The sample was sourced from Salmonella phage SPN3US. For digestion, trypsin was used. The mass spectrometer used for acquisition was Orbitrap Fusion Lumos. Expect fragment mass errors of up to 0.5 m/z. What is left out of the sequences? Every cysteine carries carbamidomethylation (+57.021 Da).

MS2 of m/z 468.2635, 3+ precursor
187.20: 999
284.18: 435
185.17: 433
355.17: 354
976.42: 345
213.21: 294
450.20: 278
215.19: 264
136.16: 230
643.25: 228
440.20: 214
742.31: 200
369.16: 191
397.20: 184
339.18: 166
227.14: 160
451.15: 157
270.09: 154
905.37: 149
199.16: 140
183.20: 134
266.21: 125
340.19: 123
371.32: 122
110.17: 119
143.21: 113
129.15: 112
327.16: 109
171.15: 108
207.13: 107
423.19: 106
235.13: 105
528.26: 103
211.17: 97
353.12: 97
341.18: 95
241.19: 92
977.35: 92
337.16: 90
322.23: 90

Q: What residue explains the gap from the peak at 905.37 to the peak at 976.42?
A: Between the peaks lies a gap of 71.05, matching alanine (A), for which the residue mass is 71.04.

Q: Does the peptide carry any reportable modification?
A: None.

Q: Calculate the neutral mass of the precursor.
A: By the relation M = (m/z − 1.00728) × 3, M is 1401.769 Da.

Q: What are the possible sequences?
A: TLLVAYVDMLHK
Conf.: 0.99

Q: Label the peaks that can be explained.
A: 284.18 is y2, 397.20 is y3, 199.16 is y3++, 528.26 is y4, 643.25 is y5, 742.31 is y6, 905.37 is y7, 976.42 is y8, 215.19 is b2, 187.20 is a2, 322.23 is y5++ or b6-H2O++, 136.16 is imm(Y), 977.35 is y8 M+1

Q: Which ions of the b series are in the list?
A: b2.